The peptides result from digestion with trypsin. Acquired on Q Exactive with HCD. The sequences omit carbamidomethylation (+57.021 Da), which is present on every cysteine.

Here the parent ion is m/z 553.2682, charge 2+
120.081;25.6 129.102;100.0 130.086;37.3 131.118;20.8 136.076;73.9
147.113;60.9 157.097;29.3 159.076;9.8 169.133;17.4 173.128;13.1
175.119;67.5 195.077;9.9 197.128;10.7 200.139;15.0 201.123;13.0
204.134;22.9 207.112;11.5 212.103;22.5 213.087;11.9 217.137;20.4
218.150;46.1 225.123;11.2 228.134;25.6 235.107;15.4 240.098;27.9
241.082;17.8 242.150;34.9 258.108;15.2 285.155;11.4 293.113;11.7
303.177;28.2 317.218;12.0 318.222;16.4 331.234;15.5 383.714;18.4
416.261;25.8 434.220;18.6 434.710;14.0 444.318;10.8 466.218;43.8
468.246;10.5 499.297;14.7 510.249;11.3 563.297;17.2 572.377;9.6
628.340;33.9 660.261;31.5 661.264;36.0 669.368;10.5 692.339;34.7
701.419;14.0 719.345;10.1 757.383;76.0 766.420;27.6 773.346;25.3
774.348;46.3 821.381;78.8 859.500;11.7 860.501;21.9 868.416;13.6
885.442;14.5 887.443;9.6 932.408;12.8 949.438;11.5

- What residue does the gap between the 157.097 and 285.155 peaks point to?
  The gap amounts to 128.058; the matching residue is glutamine (Q) at residue mass 128.059.

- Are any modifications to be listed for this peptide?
  Yes, it is modified: carbamylation on the N-terminus and oxidation on M5.

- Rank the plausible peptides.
  1. [Carbamyl]-LQEEM[Oxidation]LQR (0.90)

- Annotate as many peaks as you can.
    129.102 a1
  821.381 y6
  757.383 y6-CH4SO
  175.119 y1
  466.218 y7-H2O(2+)
  692.339 y5
  628.340 y5-CH4SO
  157.097 b1
  303.177 y2
  416.261 y3
  563.297 y4
  499.297 y4-CH4SO
  885.442 y7-CH4SO
  932.408 y7-NH3
  949.438 y7
  285.155 b2

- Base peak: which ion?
  The m/z 129.102 peak is a1, meaning the first residue (L), charge 1+, minus CO.

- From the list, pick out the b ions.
  b1 and b2.